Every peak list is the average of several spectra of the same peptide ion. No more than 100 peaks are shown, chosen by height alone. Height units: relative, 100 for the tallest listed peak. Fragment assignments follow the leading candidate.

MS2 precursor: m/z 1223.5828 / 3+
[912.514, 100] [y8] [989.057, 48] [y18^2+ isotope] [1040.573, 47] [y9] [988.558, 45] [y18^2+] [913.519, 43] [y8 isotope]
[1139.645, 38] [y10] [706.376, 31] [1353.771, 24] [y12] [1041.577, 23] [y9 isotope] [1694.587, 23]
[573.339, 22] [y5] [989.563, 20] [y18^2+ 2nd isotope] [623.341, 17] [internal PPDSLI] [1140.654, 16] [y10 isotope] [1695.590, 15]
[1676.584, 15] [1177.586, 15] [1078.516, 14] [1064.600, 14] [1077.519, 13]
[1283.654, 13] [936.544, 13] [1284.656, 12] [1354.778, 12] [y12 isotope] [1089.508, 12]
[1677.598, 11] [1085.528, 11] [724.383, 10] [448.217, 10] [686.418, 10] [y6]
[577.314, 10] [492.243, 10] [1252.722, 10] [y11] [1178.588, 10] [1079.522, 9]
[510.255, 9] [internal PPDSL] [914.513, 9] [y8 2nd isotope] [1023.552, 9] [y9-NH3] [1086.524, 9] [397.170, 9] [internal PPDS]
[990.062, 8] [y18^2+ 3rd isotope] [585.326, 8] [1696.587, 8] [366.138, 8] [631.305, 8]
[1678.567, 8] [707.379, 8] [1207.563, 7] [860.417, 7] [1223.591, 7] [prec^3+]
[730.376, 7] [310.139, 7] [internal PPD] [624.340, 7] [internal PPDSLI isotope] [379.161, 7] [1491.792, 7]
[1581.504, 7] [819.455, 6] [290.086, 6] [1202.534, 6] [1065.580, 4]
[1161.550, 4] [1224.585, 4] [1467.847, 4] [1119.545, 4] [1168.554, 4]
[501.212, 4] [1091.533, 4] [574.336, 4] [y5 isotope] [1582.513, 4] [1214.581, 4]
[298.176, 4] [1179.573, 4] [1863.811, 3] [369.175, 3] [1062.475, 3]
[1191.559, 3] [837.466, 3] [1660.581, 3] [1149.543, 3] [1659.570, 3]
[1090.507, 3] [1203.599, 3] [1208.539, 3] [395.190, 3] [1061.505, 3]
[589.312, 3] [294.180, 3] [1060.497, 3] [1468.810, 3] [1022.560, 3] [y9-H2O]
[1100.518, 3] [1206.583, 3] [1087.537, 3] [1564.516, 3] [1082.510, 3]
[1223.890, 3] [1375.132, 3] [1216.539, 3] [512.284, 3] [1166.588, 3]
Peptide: NPDDDDDDYGTIDELPPDSLITLVQPELPTLSR (prob. 90%)
Intensity explained: 51%
Cleavages seen: 8 of 32
From protein: HEAT repeat-containing protein 5B (Heatr5b, Q8C547)
Order not fixed by the main ion series: N1-L15, P16-I21, P26-E27, P29-R33

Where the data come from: Source species: Mus musculus. Fragmentation used: HCD.